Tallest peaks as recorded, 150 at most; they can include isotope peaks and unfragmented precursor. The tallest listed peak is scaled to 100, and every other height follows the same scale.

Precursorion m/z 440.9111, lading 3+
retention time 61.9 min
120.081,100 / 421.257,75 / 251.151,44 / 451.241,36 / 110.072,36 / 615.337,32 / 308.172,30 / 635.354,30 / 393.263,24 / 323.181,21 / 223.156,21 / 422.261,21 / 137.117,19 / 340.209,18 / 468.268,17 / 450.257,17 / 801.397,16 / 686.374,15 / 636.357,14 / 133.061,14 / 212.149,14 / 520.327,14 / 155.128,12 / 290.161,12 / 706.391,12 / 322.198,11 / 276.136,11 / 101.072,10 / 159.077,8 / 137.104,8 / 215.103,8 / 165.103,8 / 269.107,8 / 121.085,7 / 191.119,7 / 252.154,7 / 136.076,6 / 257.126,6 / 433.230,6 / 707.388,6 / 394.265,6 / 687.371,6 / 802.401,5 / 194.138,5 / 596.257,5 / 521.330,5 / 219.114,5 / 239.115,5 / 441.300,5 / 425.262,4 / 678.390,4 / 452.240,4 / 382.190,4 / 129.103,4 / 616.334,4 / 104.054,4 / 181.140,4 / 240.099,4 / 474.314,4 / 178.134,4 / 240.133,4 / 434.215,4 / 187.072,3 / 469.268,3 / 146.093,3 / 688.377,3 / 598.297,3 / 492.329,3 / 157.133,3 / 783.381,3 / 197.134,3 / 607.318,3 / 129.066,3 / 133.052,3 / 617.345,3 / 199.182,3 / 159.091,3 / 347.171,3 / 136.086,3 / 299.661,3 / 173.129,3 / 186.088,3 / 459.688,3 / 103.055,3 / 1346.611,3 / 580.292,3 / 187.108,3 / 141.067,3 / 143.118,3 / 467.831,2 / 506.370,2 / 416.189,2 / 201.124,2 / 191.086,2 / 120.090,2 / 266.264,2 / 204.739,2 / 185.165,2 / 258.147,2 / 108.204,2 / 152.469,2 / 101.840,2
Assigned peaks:
155.128  y1 +K(+8)
212.149  y2 +G
340.209  y3 +Q
468.268  y4 +Q
615.337  y5 +F
686.374  y6 +A
801.397  y7 +D
251.151  b2 +HL
308.172  b3 +G
421.257  b4 +I
520.327  b5 +V
635.354  b6 +D
706.391  b7 +A
137.117  y1-18
194.138  y2-18
322.198  y3-18
323.181  y3-17
450.257  y4-18
451.241  y4-17
299.661  y5-17^2
290.161  b3-18
223.156  a2
393.263  a4
492.329  a5
159.077  internal DA-28
186.088  internal QG
187.072  internal DA
187.108  internal VD-28
191.119  internal AF-28
215.103  internal VD
219.114  internal AF
257.126  internal QQ
276.136  internal FQ
347.171  internal AFQ
101.072  imm Q
110.072  imm H
120.081  imm F
121.085  imm F 13C
252.154  b2 13C
394.265  a4 13C
422.261  b4 13C
452.240  y4-17 13C
469.268  y4 13C
521.330  b5 13C
636.357  b6 13C
802.401  y7 13C
Leading candidate: HLGIVDAFQQGK(+8)
Confidence: 0.99
Mods: a heavy SILAC label on K12; Formula: C53[13C]6H93N15[15N]2O17; Calculated mass: 1319.7077 Da; Matched intensity: 79%; Bonds covered: 10 of 11; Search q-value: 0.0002; Protein's organism: Homo sapiens; Neutral mass: 1319.711 Da

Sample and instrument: The sample under study is from Homo sapiens. Recorded for this sample: strain: SNU-16; material: cells; health: stomach cancer; fraction: fraction 6. Enzymatic digestion was performed using trypsin. Which instrument and fragmentation? Q Exactive and HCD.